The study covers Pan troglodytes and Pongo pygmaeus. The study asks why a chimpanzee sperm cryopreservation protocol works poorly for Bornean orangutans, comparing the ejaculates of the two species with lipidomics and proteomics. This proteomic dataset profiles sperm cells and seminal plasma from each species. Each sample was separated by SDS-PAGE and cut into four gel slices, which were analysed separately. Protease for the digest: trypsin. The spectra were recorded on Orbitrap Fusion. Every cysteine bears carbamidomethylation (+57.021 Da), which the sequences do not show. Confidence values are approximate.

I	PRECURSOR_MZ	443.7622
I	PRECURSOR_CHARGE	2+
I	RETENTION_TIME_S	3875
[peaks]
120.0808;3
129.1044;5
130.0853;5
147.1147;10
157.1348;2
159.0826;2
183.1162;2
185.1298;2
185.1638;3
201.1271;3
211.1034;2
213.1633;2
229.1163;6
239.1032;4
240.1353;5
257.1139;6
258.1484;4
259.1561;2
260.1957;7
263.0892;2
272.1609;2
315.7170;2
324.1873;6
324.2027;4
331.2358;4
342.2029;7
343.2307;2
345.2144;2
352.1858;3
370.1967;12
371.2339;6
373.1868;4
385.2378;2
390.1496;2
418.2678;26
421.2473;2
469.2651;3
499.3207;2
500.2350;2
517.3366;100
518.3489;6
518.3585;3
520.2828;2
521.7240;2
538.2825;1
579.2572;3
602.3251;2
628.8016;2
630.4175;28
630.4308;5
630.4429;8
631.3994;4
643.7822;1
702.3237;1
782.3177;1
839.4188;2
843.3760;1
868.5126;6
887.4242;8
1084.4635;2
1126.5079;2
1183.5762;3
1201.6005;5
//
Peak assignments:
147.1147  y1
260.1957  y2
331.2358  y3
418.2678  y4
517.3366  y5
630.4175  y6
315.7170  y6^2
257.1139  b2
370.1967  b3
469.2651  b4
129.1044  y1-H2O
130.0853  y1-NH3
201.1271  y4-NH3^2
499.3207  y5-H2O
239.1032  b2-H2O
352.1858  b3-H2O
538.2825  b5-H2O
229.1163  a2
342.2029  a3
157.1348  internal AL-CO
185.1298  internal AL
272.1609  internal SAL
Candidates, best first: {"(+27.99)-DLIVSALK": "75%", "none of these": "25%"}